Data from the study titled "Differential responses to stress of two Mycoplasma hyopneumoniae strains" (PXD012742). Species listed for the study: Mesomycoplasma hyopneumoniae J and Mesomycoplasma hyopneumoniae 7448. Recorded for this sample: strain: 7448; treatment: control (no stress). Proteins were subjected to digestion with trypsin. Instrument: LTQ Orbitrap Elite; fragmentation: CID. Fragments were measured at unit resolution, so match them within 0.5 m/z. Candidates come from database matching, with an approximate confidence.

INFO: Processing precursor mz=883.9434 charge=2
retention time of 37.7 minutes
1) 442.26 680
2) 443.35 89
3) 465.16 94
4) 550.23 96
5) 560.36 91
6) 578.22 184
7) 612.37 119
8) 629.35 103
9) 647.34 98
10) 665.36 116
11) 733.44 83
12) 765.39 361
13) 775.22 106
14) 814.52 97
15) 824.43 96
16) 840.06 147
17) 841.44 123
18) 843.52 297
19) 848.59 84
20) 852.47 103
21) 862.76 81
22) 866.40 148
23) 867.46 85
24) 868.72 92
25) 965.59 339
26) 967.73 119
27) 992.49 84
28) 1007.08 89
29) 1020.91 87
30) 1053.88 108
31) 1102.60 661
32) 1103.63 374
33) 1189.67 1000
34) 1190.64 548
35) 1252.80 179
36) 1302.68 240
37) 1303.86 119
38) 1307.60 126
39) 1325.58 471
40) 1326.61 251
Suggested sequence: TAEYISPDDYGIPGIR
Match confidence: probable
Modifications: none | Mass error: +11.3 ppm | Intensity explained: 66% | Bonds covered: 7 of 15 | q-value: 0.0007 | Organism: Mesomycoplasma hyopneumoniae | Order taken from the database: T1-E3, P7-D9, G11-I12, P13-R16
Labelled peaks: 442.26 [y4], 443.35 [y4 isotope], 465.16 [b4], 550.23 [a5], 560.36 [b5-H2O], 578.22 [b5], 612.37 [y6], 647.34 [b6-H2O], 665.36 [b6], 733.44 [y13++], 992.49 [b9], 1102.60 [y10], 1103.63 [y10 isotope], 1189.67 [y11], 1190.64 [y11 isotope], 1302.68 [y12], 1303.86 [y12 isotope], 1307.60 [b12-H2O], 1325.58 [b12], 1326.61 [b12 isotope]